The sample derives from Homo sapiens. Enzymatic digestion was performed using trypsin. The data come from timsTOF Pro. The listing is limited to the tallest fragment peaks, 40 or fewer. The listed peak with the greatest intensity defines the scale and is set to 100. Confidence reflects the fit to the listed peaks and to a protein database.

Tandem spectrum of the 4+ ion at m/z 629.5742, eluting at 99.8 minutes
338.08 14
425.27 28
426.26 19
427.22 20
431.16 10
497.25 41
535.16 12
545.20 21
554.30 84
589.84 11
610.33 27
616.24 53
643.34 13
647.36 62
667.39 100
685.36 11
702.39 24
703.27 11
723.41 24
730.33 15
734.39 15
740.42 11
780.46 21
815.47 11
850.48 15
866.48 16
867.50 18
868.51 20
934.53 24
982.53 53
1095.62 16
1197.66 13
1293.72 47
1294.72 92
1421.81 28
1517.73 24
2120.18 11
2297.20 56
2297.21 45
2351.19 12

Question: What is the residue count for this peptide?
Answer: The peptide is 22 residues long.

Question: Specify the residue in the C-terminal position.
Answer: It is arginine (R).

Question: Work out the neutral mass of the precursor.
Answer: First m/z − 1.00728, then × 4: 2514.268 Da.

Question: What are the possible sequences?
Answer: MSPDAM[Oxidation]NALFKPTIDSIIEHLR
How sure: good, 85%
Other possibilities: M[Oxidation]SPDAMNALFKPTIDSIIEHLR (speculative, 10%)
Too few site-determining ions to place the modification firmly.

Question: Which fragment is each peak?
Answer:
- y3, 425.27
- int(PTID), 427.22
- b4, 431.16
- int(PDAM[Oxidation]N), 545.20
- y4, 554.30
- y10-H2O^2, 589.84
- int(PDAM[Oxidation]NA), 616.24
- y11^2, 647.36
- y5, 667.39
- y6, 780.46
- y7-NH3, 850.48
- y7, 867.50
- y7 13C, 868.51
- y8, 982.53
- y9, 1095.62
- y11, 1293.72
- y12, 1421.81
- y20, 2297.20

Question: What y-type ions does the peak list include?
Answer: y3, y4, y5, y6, y7, y8, y9, y11, y12 and y20.